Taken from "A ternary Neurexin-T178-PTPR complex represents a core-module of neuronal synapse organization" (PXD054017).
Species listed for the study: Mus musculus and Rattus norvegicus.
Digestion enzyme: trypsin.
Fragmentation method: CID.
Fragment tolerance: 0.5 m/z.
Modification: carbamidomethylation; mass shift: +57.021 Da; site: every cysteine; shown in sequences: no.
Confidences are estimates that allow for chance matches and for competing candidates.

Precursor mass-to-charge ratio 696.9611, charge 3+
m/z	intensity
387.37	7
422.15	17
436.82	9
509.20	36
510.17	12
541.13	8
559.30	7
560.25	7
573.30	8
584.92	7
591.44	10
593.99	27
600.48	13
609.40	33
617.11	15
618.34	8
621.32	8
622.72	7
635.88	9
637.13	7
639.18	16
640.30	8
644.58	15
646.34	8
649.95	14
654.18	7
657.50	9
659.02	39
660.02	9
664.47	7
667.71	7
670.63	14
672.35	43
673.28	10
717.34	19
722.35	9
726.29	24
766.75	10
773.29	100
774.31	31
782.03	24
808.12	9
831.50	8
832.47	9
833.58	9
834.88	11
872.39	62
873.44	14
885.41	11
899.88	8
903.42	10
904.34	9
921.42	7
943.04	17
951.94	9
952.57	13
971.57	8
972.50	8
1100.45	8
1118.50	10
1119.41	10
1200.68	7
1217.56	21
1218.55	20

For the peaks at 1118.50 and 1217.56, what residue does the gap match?
It works out to 99.06, which fits valine (V) (residue mass 99.07).

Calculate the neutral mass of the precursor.
2087.861 Da, the result of (m/z minus 1.00728) times 3.

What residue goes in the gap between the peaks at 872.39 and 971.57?
The gap amounts to 99.18; the matching residue is valine (V) at residue mass 99.07.

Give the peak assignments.
mz,ion
387.37,y6^2+
422.15,y3
436.82,y7^2+
509.20,y4
510.17,y4 isotope
584.92,y10-H2O^2+
593.99,y10^2+
600.48,b11-H2O^2+
609.40,b11^2+
639.18,b6
640.30,b6 isotope
649.95,b12-H2O^2+
654.18,y5-H2O
659.02,b12^2+
672.35,y5
673.28,y5 isotope
722.35,b7-H2O
726.29,y12^2+
773.29,y6
774.31,y6 isotope
782.03,b14-H2O^2+
872.39,y7
873.44,y7 isotope
885.41,b8-H2O
903.42,b8
943.04,y16-H2O^2+
951.94,y16^2+
971.57,y8
1100.45,b10-H2O
1118.50,b10
1217.56,b11
1218.55,b11 isotope

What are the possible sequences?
{"GESDSYTYSQVVTYSCDK": "very high, 99%"}

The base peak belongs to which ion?
That peak, m/z 773.29, is y6: the last 6 residues (TYSCDK), charge 1+.